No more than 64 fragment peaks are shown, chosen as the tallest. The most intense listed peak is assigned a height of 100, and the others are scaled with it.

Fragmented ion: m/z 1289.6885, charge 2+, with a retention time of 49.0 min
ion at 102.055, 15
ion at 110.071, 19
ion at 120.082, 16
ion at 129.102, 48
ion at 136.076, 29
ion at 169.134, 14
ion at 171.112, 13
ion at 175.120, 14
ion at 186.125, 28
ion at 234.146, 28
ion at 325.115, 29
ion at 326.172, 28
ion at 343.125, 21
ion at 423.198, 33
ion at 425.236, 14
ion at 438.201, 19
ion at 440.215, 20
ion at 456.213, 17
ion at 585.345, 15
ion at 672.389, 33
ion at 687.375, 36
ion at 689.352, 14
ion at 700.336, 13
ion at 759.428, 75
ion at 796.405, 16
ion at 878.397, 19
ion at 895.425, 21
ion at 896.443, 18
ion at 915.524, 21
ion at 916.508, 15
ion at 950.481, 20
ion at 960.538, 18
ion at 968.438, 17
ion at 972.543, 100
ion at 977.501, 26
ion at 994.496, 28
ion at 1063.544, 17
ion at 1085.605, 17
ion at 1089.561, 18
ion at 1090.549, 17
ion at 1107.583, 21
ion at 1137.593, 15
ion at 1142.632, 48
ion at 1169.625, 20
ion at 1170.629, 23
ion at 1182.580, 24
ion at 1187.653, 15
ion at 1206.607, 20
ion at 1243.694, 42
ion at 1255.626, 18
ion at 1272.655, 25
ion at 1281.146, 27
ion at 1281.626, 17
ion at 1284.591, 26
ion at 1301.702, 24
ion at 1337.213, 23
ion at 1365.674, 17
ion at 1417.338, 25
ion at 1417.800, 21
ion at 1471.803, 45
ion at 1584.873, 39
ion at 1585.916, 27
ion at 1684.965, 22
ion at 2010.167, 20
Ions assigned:
234.146 → y2
672.389 → y6
759.428 → y7
915.524 → y9
972.543 → y10
1085.605 → y11
1142.632 → y12
1243.694 → y13
1471.803 → y15
1584.873 → y16
343.125 → b4
456.213 → b5
895.425 → b9
994.496 → b10
1107.583 → b11
129.102 → y1-H2O
325.115 → b4-H2O
438.201 → b5-H2O
878.397 → b9-NH3
1089.561 → b11-H2O
1090.549 → b11-NH3
1281.146 → prec-NH3^2
171.112 → internal GI
326.172 → internal PDL
440.215 → internal INPD
Best match: N[-17.0265]GTSINPDLVIDLTGIGGVSPDLISK
Certainty: 0.70

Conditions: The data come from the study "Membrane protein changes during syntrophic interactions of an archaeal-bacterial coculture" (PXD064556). The study's record names Nitratidesulfovibrio vulgaris str. Hildenborough and Methanococcus maripaludis S2. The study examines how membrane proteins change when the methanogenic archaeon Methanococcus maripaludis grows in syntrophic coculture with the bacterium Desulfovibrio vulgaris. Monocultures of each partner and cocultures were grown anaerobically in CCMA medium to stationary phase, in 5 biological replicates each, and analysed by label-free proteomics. Recorded for this sample: treatment: monoculture; material: whole cells; medium: CCMA medium, anaerobic, 37 °C; time: stationary phase. Digestion of the proteins employed trypsin. Instrument = Orbitrap Exploris 480; fragmentation = HCD.